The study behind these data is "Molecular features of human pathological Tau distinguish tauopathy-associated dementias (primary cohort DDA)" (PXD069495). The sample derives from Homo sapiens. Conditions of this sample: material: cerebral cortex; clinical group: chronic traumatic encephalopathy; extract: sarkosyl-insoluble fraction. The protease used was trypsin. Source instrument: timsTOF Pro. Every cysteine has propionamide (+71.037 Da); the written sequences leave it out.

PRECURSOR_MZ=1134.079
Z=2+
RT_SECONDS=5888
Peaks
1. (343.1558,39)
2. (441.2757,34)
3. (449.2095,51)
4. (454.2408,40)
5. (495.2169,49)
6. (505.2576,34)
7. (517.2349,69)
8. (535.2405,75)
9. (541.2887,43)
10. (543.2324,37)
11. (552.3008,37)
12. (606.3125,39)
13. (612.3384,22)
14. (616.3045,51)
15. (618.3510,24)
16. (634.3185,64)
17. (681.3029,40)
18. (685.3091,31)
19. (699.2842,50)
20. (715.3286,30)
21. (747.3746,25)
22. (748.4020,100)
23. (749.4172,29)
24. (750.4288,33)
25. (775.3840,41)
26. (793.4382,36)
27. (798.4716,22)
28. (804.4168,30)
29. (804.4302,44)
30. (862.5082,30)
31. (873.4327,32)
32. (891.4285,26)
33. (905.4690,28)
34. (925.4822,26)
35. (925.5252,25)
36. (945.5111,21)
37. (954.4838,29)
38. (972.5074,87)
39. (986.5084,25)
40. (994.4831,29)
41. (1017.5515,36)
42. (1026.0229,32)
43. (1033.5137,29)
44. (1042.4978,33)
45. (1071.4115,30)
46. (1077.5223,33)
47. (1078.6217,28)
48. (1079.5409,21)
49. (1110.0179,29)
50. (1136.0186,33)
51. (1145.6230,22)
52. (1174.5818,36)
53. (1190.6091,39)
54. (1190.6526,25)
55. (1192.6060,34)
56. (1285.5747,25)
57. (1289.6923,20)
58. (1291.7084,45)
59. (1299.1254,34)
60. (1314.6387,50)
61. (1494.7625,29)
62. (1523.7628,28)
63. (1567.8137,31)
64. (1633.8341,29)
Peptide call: ELYEVIGCVPVDDLEVYLK
Probability: 0.90
Mods: only the fixed ones
Molecular formula: C104H163N21O33S
Monoisotopic mass: 2266.1443 Da
Explained intensity: 21%
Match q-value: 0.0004
Protein: Sacsin (SACS, Q9NZJ4)
Taxon: Homo sapiens
Residues the ladder does not order: E1-E4, I6-G7, V11-K19
Ions assigned: b(4) 535.2405 | b(4)-H2O 517.2349 | b(5) 634.3185 | b(5)-H2O 616.3045 | a(5) 606.3125 | y(10) 1190.6091 | b(10) 1174.5818 | b(9) 1077.5223 | b(7) 804.4168 | y(14) 1633.8341 | y(11) 1289.6923